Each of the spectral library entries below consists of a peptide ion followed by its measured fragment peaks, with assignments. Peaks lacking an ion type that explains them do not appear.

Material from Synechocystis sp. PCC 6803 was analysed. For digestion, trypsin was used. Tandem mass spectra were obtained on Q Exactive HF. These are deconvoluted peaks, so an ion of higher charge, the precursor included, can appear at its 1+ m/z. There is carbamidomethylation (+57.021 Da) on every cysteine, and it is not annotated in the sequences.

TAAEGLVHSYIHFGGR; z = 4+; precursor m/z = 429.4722
102.055 14 E immonium
110.071 54 H immonium
115.087 14 int(AA-CO)
120.081 10 F immonium
143.081 9 int(AA)
143.118 5 int(GL-CO)
145.097 100 a2
155.081 9 b2-H2O
171.113 4 int(GL)
173.092 55 b2
175.119 18 y1
183.076 4 int(AE-H2O)
187.071 11 int(EG)
201.087 14 int(AE)
225.098 7 int(HS)
237.134 9 int(VH)
258.108 12 int(AEG)
287.148 11 y5^2
289.161 11 y3
436.229 34 y4
573.288 22 y5
686.372 5 y6
849.434 14 y7
936.467 31 y8
1055.516 6 y9-H2O
1073.526 24 y9
1342.699 9 y12
Reliability: 0.99

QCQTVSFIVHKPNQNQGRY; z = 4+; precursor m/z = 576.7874
101.071 20 a1
110.072 25 H immonium
120.081 52 F immonium
136.076 8 Y immonium
173.128 16 int(TV-CO)
201.123 5 int(TV)
207.113 11 int(SF-CO)
209.140 6 int(VH-CO)
235.108 10 int(SF)
237.134 24 int(VH)
266.161 25 int(HK)
272.070 18 b2-NH3
289.096 9 b2
348.191 3 int(SFI)
365.229 3 int(VHK)
395.204 4 y3
400.128 3 b3-NH3
500.191 9 b4-H2O
523.261 5 y4
621.310 4 y10^2
637.305 7 y5
686.293 10 b6-H2O
704.303 3 b6
833.358 4 b7-H2O
959.431 3 y8-NH3
976.459 100 y8
1104.554 19 y9
1340.680 18 y11
1453.760 10 y12
Reliability: 0.99

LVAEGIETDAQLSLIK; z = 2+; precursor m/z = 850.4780
102.055 4 E immonium
129.102 4 y1-H2O
130.086 6 y1-NH3
143.118 14 int(VA-CO)
147.113 14 y1
171.113 9 int(VA)
173.092 11 int(AE-CO)
185.165 83 a2
187.071 4 int(EG)
201.087 23 int(AE)
213.159 79 b2
243.134 4 int(IE)
258.108 33 int(AEG)
260.197 9 y2
282.144 4 int(VAE-H2O)
284.196 38 b3
300.155 10 int(VAE)
357.176 4 int(VAEG)
371.192 16 int(AEGI)
373.280 6 y3
385.244 6 a4
413.238 9 b4
442.266 8 a5
460.313 25 y4
470.260 12 b5
555.350 10 a6
573.396 12 y5
583.344 4 b6
684.426 2 y6-NH3
701.455 7 y6
772.492 23 y7
887.519 27 y8
988.566 52 y9
1099.599 12 y10-H2O
1117.608 100 y10
1230.691 21 y11
1287.713 63 y12
1398.743 5 y13-H2O
1416.755 19 y13
1487.791 31 y14
Reliability: 0.99

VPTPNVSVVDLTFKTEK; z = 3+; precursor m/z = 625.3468
120.081 53 F immonium
129.102 100 y1-H2O
130.086 53 y1-NH3
147.113 56 y1
169.133 52 a2
197.128 44 b2
298.175 34 b3
311.171 51 int(PNV)
509.271 23 b5
652.366 90 y5
695.371 57 b7
753.413 80 y6
776.427 37 b8-H2O
794.441 47 b8
981.523 87 y8
1080.589 73 y9
1266.686 42 y11
Reliability: 0.98

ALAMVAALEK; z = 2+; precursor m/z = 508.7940
104.053 4 M immonium
129.102 8 y1-H2O
130.086 5 y1-NH3
147.113 6 y1
157.133 100 a2
171.113 2 int(VA)
175.090 9 int(AM-CO)
185.128 57 b2
203.085 6 int(AM)
256.165 22 b3
276.155 7 y2
302.153 8 int(AMV)
373.190 4 int(AMVA)
389.239 8 y3
460.276 9 y4
486.273 4 b5
531.313 23 y5
557.312 2 b6
630.381 28 y6
761.421 24 y7
832.459 55 y8
Reliability: 0.99